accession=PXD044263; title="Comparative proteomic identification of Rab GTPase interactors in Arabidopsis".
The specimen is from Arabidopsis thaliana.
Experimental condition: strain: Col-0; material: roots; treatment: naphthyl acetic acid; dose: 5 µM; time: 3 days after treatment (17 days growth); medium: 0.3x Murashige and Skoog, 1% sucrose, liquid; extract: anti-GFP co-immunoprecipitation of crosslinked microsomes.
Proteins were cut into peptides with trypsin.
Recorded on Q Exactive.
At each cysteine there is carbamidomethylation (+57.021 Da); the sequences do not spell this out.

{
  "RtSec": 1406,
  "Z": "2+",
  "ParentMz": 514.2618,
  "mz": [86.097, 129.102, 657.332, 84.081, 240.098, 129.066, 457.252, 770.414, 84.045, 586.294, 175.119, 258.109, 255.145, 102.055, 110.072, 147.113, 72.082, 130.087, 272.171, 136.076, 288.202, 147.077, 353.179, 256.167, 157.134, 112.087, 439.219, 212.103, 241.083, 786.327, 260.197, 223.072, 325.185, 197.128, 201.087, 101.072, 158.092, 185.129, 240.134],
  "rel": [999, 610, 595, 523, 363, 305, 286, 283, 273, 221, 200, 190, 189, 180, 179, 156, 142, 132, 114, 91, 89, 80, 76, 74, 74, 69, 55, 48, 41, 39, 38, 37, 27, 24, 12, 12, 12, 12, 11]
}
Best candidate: EQIAEGQPR (confidence 99%)
Modifications: none; Chemical formula: C42H70N14O16; Explained intensity: 61%; Bond coverage: 6 of 8; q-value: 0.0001; Observed mass: 1026.509 Da; Order taken from the database: E1-Q2, G6-Q7
Fragment assignments: Imm-E-H2O = 84.045; Imm-L/I = 86.097; Imm-Q = 101.072; a1 = 102.055; Imm-R-NH3 = 112.087; internal-IA-CO = 157.134; y1-NH3 = 158.092; y1 = 175.119; internal-IA = 185.129; internal-AE = 201.087; b2-H2O = 240.098; b2-NH3 = 241.083; y2-NH3 = 255.145; b2 = 258.109; y2 = 272.171; b3-H2O = 353.179; y4 = 457.252; y5 = 586.294; y6 = 657.332; y7 = 770.414